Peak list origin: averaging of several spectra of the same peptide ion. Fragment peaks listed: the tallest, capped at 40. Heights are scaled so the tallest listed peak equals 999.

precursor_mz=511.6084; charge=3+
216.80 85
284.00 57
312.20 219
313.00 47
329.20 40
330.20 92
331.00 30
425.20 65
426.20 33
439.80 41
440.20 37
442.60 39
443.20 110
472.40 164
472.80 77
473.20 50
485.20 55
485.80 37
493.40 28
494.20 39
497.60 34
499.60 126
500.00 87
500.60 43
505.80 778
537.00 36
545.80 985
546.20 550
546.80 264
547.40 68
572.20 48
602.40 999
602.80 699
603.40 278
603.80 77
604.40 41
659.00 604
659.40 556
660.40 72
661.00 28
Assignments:
602.40: y10++
545.80: y9++
505.80: precursor-H2O+++
659.00: y11++
312.20: b3-H2O
472.40: y8++
443.20: b4
330.20: b3
425.20: b4-H2O
Interpretation: DTLLFPSFIHSQK, probable, 90%
Modifications: none | Monoisotopic mass: 1531.8035 Da | Bonds covered: 4 of 12 | Order not fixed by the main ion series: D1-T2, P6-K13

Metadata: The sample under study is from Danio rerio. These are CID spectra. Expect fragment mass errors of up to 0.5 m/z.